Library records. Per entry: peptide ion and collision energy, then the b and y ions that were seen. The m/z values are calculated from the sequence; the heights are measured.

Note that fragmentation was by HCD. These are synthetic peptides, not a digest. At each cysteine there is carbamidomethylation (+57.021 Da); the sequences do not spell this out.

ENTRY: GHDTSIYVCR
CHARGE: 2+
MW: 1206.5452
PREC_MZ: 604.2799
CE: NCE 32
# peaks
(175.119, 10.0) [y(1)]
(195.088, 100.0) [b(2)]
(310.115, 30.0) [b(3)]
(335.150, 7.0) [y(2)]
(411.162, 8.0) [b(4)]
(434.218, 8.0) [y(3)]
(498.194, 4.0) [b(5)]
(575.769, 12.0) [y(9)++]
(597.281, 28.0) [y(4)]
(611.278, 3.0) [b(6)]
(710.365, 15.0) [y(5)]
(774.342, 2.0) [b(7)]
(797.397, 27.0) [y(6)]
(898.445, 43.0) [y(7)]
(1013.472, 73.0) [y(8)]

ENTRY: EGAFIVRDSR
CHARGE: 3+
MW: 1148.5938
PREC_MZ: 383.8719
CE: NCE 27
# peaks
(175.119, 2.0) [y(1)]
(262.151, 45.0) [y(2)]
(267.143, 7.0) [y(4)++]
(316.677, 56.0) [y(5)++]
(373.219, 100.0) [y(6)++]
(377.178, 3.0) [y(3)]
(446.754, 62.0) [y(7)++]
(482.272, 19.0) [y(8)++]
(510.783, 15.0) [y(9)++]
(632.347, 4.0) [y(5)]

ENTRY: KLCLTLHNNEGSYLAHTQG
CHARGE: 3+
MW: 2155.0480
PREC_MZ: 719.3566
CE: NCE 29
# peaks
(204.098, 36.1) [y(2)]
(242.186, 33.3) [b(2)]
(305.146, 63.9) [y(3)]
(402.217, 13.9) [b(3)]
(433.749, 66.6) [b(7)++]
(442.204, 94.4) [y(4)]
(490.771, 91.7) [b(8)++]
(513.242, 47.2) [y(5)]
(515.301, 13.9) [b(4)]
(547.792, 75.0) [b(9)++]
(612.314, 100.0) [b(10)++]
(616.349, 22.2) [b(5)]
(626.326, 38.9) [y(6)]
(640.824, 33.3) [b(11)++]
(645.789, 5.6) [y(12)++]
(684.340, 38.9) [b(12)++]
(729.433, 66.6) [b(6)]
(765.872, 30.5) [b(13)++]
(770.861, 13.9) [y(14)++]
(789.389, 30.5) [y(7)]
(821.384, 16.7) [y(15)++]
(822.414, 47.2) [b(14)++]
(857.933, 55.5) [b(15)++]
(866.492, 33.3) [b(7)]
(876.421, 22.2) [y(8)]
(877.926, 11.1) [y(16)++]
(926.462, 16.7) [b(16)++]
(933.442, 66.6) [y(9)]
(957.942, 58.3) [y(17)++]
(976.986, 19.4) [b(17)++]
(1014.484, 41.7) [y(18)++]
(1062.485, 25.0) [y(10)]
(1176.528, 27.8) [y(11)]
(1290.571, 16.7) [y(12)]

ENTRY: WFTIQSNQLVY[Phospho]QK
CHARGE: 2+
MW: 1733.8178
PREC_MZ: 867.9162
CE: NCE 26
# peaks
(147.113, 9.0) [y(1)]
(275.171, 14.0) [y(2)]
(334.155, 38.0) [b(2)]
(435.203, 46.0) [b(3)]
(518.201, 100.0) [y(3)]
(548.287, 7.0) [b(4)]
(594.276, 15.0) [y(9)++]
(617.269, 29.0) [y(4)]
(650.818, 6.0) [y(10)++]
(676.345, 10.0) [b(5)]
(701.342, 10.0) [y(11)++]
(730.354, 21.0) [y(5)]
(774.877, 8.0) [y(12)++]
(858.412, 7.0) [y(6)]
(972.455, 22.0) [y(7)]
(1005.479, 5.0) [b(8)]
(1059.487, 85.0) [y(8)]
(1118.563, 6.0) [b(9)]
(1187.546, 18.0) [y(9)]
(1217.631, 12.0) [b(10)]
(1300.630, 33.0) [y(10)]
(1401.677, 57.0) [y(11)]
(1460.661, 1.0) [b(11)]
(1548.746, 4.0) [y(12)]